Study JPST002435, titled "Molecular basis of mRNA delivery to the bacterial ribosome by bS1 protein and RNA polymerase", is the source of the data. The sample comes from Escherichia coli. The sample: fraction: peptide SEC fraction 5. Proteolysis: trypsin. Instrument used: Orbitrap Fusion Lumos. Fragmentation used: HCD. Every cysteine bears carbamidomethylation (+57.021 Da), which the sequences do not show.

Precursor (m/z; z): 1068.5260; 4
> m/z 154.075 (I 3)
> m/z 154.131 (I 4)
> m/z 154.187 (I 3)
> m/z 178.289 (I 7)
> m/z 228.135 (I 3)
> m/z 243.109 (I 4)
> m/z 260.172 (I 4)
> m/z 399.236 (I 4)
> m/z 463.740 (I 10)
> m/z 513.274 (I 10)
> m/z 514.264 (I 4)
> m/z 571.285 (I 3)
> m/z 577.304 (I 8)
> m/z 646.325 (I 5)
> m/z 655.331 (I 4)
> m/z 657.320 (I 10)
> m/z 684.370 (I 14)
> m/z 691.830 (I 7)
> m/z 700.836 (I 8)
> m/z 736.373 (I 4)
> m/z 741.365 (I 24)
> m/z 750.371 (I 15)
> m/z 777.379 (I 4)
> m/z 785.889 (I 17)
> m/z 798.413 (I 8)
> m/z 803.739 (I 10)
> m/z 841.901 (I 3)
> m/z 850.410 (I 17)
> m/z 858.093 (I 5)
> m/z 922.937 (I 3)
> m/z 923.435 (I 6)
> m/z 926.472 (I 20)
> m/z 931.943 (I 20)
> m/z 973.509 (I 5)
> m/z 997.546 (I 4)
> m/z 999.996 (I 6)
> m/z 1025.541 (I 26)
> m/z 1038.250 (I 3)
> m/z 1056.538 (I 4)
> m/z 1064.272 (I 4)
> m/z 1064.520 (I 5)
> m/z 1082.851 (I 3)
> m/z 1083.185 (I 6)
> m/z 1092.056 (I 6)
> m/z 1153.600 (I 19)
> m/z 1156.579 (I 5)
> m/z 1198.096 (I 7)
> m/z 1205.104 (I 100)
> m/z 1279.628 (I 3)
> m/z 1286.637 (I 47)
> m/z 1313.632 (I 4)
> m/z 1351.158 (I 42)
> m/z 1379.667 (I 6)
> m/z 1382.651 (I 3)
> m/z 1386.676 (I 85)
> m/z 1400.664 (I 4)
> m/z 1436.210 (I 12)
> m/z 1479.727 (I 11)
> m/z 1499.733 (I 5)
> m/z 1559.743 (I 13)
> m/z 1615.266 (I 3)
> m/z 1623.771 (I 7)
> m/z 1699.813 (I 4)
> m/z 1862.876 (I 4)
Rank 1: RIEDGINQVQCSVAEYPEAITYLLEQYDRVE[Methyl]AEEAR
How sure: less likely
Other contenders: RIEDGINQVQCSVAEYPEAITYLLEQYDRVEAE[Methyl]EAR - less likely; RIEDGINQVQCSVAEYPEAITYLLEQYDRVEAEE[Methyl]AR - less likely; RIEDGINQVQCSVAEYPEAITYLLEQYDR[Methyl]VEAEEAR - less likely
Localization is not certain.
Measured neutral mass: 4270.075 Da
Assigned peaks under the best match: 1205.104 y20^2; 1386.676 y23^2; 1286.637 y21^2; 1351.158 y22^2; 1025.541 b9; 741.365 b13-18^2; 926.472 b8; 931.943 b16^2; 1153.600 b10; 850.410 b15^2; 785.889 b14^2; 750.371 b13^2; 684.370 b6; 1559.743 y26^2; 1436.210 y24^2; 1479.727 y25^2; 463.740 b8^2; 803.739 y20^3; 657.320 b11^2; 513.274 b9^2; 577.304 b10^2; 700.836 b12^2; 798.413 b7; 691.830 b12-18^2; 1623.771 y27^2; 1092.056 y18^2; 1083.185 y27^3+i; 923.435 b16-17^2; 999.996 y16^2; 1379.667 y11; 1499.733 b13; 858.093 y21^3; 1064.520 precursor-17^4+i; 1156.579 y19^2; 973.509 y8; 1056.538 y17^2; 514.264 b4; 1313.632 b11; 1862.876 b16; 1400.664 b12; 777.379 b14-17^2; 243.109 internal-NQ; 1699.813 b15; 1064.272 precursor-17^4; 997.546 a9; 399.236 b3; 1615.266 y27-17^2; 841.901 b15-17^2; 228.135 internal-IN; 922.937 b16-18^2; 571.285 b5; 1082.851 y27^3; 1382.651 b12-18